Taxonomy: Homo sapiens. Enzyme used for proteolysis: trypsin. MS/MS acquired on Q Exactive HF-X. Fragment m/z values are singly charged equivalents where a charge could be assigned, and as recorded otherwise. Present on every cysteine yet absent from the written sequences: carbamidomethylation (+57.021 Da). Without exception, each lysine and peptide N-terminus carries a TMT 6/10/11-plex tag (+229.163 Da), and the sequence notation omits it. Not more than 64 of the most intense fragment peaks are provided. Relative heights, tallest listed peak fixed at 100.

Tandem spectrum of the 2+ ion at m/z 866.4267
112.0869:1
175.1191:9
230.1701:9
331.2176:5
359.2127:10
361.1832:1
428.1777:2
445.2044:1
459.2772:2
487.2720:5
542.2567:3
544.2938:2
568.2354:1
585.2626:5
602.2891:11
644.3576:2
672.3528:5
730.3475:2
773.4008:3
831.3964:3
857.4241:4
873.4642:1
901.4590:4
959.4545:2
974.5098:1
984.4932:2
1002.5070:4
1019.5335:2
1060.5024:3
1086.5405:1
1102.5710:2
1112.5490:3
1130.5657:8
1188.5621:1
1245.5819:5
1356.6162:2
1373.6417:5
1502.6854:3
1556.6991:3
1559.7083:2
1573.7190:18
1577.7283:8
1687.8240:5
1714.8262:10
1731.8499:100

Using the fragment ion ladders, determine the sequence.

Precursor m/z 866.4267 at 2+ works out to 1730.839 Da neutral mass.

y ladder as read from the C-terminus, with water plus a proton (19.018) as the base:
y1 175.1191: +156.1013 = R
y? 361.1832: +186.0641 = a gap (could be W, or A + D, or E + G, in either order)
y? 602.2891: +241.1059 = a gap of unknown composition
y? 730.3475: +128.0584 = Q
y? 831.3964: +101.0489 = T
y? 959.4545: +128.0581 = Q
y? 1060.5024: +101.0479 = T
y? 1188.5621: +128.0597 = Q
y? 1245.5819: +57.0198 = G
y? 1373.6417: +128.0598 = Q
From the final y ion to the whole peptide (MH+): 358.20 = E with the terminal +229.16

b series | from N-terminus | start H+ (1.007):
b1 359.2127: +358.2054 = E with the terminal +229.16
b2 487.2720: +128.0593 = Q
b3 544.2938: +57.0218 = G
b4 672.3528: +128.0590 = Q
b5 773.4008: +101.0480 = T
b6 901.4590: +128.0582 = Q
b7 1002.5070: +101.0480 = T
b8 1130.5657: +128.0587 = Q

What the steps support is EQGQTQTQ{241.1059}{186.0641}R; they leave the rest open.

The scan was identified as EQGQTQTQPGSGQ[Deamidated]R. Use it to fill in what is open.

- PGS: calculated 241.106, observed 241.1059
- GQ[Deamidated]: calculated 186.064, observed 186.0641
The whole peptide comes to 1730.839 Da, against 1730.839 measured.

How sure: 95%
Labelled peaks:
1731.8499  precursor
602.2891  y6
359.2127  b1
175.1191  y1
230.1701  cleaved tag
1130.5657  b8
487.2720  b2
672.3528  b4
585.2626  y6-NH3
1245.5819  y12
331.2176  a1
1373.6417  y13
901.4590  b6
857.4241  precursor-H2O++
1002.5070  b7
1060.5024  y10
773.4008  b5
831.3964  y8
1112.5490  b8-H2O
544.2938  b3
959.4545  y9
1102.5710  a8
644.3576  a4
428.1777  internal PGSGQ[Deamidated]
1356.6162  y13-NH3
730.3475  y7
459.2772  a2
984.4932  b7-H2O
1188.5621  y11
873.4642  a6
361.1832  y3
112.0869  immonium R-NH3
974.5098  a7